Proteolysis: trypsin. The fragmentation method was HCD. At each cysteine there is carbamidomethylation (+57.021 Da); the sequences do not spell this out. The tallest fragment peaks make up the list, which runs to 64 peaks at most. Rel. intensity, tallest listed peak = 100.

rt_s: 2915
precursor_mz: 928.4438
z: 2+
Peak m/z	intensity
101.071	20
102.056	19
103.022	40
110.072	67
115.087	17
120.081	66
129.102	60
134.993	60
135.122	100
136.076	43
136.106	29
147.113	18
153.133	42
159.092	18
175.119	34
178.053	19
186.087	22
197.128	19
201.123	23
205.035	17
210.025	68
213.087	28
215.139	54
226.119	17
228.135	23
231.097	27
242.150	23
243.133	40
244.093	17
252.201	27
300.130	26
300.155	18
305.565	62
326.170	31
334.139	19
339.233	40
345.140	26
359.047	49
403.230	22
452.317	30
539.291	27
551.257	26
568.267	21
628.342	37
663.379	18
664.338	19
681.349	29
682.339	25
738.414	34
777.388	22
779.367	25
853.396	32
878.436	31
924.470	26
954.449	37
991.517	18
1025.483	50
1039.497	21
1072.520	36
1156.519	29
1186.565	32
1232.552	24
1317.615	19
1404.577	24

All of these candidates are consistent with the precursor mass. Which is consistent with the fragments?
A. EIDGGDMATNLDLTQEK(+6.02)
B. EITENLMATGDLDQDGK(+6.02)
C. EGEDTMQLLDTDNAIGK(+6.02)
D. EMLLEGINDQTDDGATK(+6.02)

B. Matched b and y ions per candidate: 2 for A, 8 for B, 1 for C and 1 for D.

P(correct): 90%
Interpreted peaks: 153.133 [y_1 +K(+6.02)] | 568.267 [y_5] | 681.349 [y_6 +L] | 853.396 [y_8 +GD] | 954.449 [y_9 +T] | 1025.483 [y_10 +A] | 1156.519 [y_11 +M] | 243.133 [b_2 +EI] | 135.122 [y_1-H2O] | 136.106 [y_1-NH3] | 326.170 [b_3-H2O] | 682.339 [b_6-H2O] | 102.056 [a_1] | 215.139 [a_2] | 345.140 [TEN internal] | 101.071 [Imm-Q]